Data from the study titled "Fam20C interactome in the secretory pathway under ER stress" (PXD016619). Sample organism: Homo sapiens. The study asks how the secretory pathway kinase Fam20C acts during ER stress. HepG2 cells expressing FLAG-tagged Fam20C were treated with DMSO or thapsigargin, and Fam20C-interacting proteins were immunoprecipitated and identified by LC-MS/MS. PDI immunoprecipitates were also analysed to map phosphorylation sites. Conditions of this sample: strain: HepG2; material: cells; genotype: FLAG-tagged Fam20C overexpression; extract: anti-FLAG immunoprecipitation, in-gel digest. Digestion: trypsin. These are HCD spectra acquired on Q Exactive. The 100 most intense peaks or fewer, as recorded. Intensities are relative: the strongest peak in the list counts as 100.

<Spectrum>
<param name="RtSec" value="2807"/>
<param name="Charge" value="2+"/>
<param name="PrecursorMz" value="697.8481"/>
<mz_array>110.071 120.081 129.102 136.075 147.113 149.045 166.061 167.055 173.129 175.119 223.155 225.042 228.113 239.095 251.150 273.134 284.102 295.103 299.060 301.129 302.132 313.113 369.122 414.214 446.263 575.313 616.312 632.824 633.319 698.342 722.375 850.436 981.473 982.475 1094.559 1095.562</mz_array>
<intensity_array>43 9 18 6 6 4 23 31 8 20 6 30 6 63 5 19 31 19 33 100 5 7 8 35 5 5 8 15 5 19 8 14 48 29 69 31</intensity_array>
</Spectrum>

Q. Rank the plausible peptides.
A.
* YHLMQFAEVTR	almost certain, 99%

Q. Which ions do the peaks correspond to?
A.
110.071  imm H
120.081  imm F
136.075  imm Y
175.119  y1
223.155  internal-HL-28
251.150  internal-HL
273.134  a2
301.129  b2
302.132  b2 isotope
414.214  b3
575.313  y5
616.312  y10(2+)
722.375  y6
850.436  y7
981.473  y8
982.475  y8 isotope
1094.559  y9
1095.562  y9 isotope

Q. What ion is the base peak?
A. m/z 301.129 is assigned as b2, that is, the first 2 residues (YH), charge 1+.

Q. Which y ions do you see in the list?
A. y1, y5, y6, y7, y8, y9 and y10.

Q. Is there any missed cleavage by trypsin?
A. No site was missed.